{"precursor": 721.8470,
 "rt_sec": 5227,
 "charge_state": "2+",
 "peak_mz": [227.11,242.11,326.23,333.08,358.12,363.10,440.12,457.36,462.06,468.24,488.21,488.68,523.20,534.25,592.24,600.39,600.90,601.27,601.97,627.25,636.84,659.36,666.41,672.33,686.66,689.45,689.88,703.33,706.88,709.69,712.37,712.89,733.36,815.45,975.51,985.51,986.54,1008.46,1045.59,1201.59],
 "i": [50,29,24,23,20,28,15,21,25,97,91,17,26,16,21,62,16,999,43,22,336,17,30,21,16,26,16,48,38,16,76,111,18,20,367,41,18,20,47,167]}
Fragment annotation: b3 242.11 | y2 333.08 | b5 468.24 | y8²⁺ 488.21 | y10-H2O²⁺ 592.24 | y10²⁺ 601.27 | y11²⁺ 636.84 | y5 666.41 | y12²⁺ 672.33 | prec-H2O²⁺ 712.89 | y8 975.51 | y10 1201.59
Top hit: VAAPEPPDFDAWK
P(correct): 99%
Competing matches: -
Modifications: none
Precursor mass error: -5.8 ppm
Explained intensity: 74%
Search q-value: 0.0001
Stretches of unproven order: P4-E5, P6-D8, F9-A11, W12-K13

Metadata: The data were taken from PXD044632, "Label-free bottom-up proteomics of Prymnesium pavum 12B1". Source organism: Prymnesium parvum. The sample: strain: 12B1; material: lyophilized cell pellet; extract: tryptic peptides (urea/SDS lysate). Enzymatic digestion was performed using trypsin. The spectra come from Orbitrap Fusion, and fragmentation was by CID. Fragment masses are of low resolution, good to about 0.5 m/z.